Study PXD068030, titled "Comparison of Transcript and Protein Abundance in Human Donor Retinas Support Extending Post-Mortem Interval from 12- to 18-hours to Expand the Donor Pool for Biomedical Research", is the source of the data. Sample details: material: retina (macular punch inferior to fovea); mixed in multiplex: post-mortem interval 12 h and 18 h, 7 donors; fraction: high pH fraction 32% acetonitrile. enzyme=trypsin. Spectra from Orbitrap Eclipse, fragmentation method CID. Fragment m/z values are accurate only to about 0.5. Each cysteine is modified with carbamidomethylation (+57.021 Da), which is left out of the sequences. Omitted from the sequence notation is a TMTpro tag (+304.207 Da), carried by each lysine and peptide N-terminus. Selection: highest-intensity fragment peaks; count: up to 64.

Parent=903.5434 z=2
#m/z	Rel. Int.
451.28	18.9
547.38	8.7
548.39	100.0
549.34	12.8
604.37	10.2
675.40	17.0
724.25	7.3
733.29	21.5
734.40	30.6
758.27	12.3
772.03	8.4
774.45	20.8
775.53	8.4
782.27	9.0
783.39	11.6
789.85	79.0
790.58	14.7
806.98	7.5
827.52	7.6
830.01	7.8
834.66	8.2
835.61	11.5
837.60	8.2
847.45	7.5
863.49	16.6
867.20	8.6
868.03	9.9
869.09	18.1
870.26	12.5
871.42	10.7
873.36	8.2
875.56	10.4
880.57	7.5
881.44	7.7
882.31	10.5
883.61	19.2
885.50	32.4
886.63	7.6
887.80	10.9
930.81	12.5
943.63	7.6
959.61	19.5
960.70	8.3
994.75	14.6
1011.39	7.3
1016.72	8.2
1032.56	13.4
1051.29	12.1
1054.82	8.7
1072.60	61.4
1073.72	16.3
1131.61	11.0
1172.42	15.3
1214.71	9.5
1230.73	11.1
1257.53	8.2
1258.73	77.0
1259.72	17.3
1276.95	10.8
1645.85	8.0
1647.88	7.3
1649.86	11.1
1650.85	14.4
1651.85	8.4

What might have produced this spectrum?
#1 GEIAVNALWPK: confident, 99%

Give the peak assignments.
451.28 y1+ | 548.39 y2+ | 734.40 y3+ | 847.45 y4+ | 1032.56 y6+ | 1131.61 y7+ | 604.37 b3+ | 675.40 b4+ | 774.45 b5+ | 959.61 b7+ | 1072.60 b8+ | 1258.73 b9+ | 1230.73 a9+ | 549.34 y2+ isotope | 775.53 b5+ isotope | 960.70 b7+ isotope | 1073.72 b8+ isotope | 1259.72 b9+ isotope

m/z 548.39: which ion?
The peak at m/z 548.39 is assigned to y2+, which represents the last 2 residues (PK), charge 1+.

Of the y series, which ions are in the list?
y1, y2, y3, y4, y6 and y7.